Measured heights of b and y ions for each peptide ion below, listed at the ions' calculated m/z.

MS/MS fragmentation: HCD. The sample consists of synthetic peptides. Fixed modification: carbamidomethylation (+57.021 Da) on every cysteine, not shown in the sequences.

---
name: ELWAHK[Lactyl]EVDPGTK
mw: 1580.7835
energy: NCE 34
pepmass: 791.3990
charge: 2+
peakList:
  147.113: 0.08  # y(1)
  243.134: 0.04  # b(2)
  248.160: 0.12  # y(2)
  305.182: 0.08  # y(3)
  402.235: 1.00  # y(4)
  429.213: 0.04  # b(3)
  500.250: 0.02  # b(4)
  517.262: 0.02  # y(5)
  541.777: 0.03  # y(9)^2+
  577.296: 0.04  # y(10)^2+
  616.330: 0.01  # y(6)
  637.309: 0.07  # b(5)
  670.336: 0.02  # y(11)^2+
  726.878: 0.01  # y(12)^2+
  745.373: 0.06  # y(7)
  837.425: 0.07  # b(6)
  945.489: 0.05  # y(8)
  966.468: 0.08  # b(7)
  1065.536: 0.04  # b(8)
  1082.548: 0.07  # y(9)
  1180.563: 0.27  # b(9)
  1339.664: 0.01  # y(11)

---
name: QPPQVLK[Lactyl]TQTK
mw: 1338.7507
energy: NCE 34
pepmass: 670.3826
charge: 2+
peakList:
  147.113: 0.15  # y(1)
  226.119: 0.50  # b(2)
  248.160: 0.18  # y(2)
  323.171: 0.12  # b(3)
  376.219: 0.10  # y(3)
  477.267: 0.36  # y(4)
  557.827: 0.20  # y(9)^2+
  606.353: 0.17  # y(10)^2+
  677.383: 0.48  # y(5)
  790.467: 0.69  # y(6)
  889.535: 0.43  # y(7)
  1017.594: 0.13  # y(8)
  1114.647: 1.00  # y(9)

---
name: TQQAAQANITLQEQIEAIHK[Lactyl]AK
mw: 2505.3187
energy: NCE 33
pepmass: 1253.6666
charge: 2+
peakList:
  218.150: 0.08  # y(2)
  230.114: 0.60  # b(2)
  358.172: 0.55  # b(3)
  418.266: 0.36  # y(3)
  429.209: 0.44  # b(4)
  500.246: 0.28  # b(5)
  555.325: 1.00  # y(4)
  628.305: 0.15  # b(6)
  668.409: 0.19  # y(5)
  699.342: 0.18  # b(7)
  739.446: 0.36  # y(6)
  813.385: 0.10  # b(8)
  868.489: 0.35  # y(7)
  926.469: 0.24  # b(9)
  981.573: 0.14  # y(8)
  1109.631: 0.15  # y(9)
  1238.674: 0.24  # y(10)
  1366.733: 0.36  # y(11)
  1479.817: 0.31  # y(12)
  1580.864: 0.58  # y(13)
  1693.948: 0.19  # y(14)
  1807.991: 0.17  # y(15)
  1879.028: 0.16  # y(16)

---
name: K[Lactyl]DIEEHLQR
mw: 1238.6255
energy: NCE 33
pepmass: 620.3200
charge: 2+
peakList:
  175.119: 0.40  # y(1)
  277.164: 0.06  # y(4)^2+
  303.178: 0.34  # y(2)
  316.150: 0.91  # b(2)
  341.685: 0.03  # y(5)^2+
  406.206: 0.06  # y(6)^2+
  412.693: 0.01  # b(6)^2+
  416.262: 0.35  # y(3)
  429.234: 0.39  # b(3)
  462.749: 0.27  # y(7)^2+
  520.262: 0.11  # y(8)^2+
  553.320: 0.64  # y(4)
  558.277: 0.10  # b(4)
  682.363: 0.70  # y(5)
  687.320: 0.06  # b(5)
  811.406: 1.00  # y(6)
  824.378: 0.13  # b(6)
  924.490: 0.91  # y(7)
  937.463: 0.09  # b(7)
  1039.517: 0.86  # y(8)
  1065.521: 0.06  # b(8)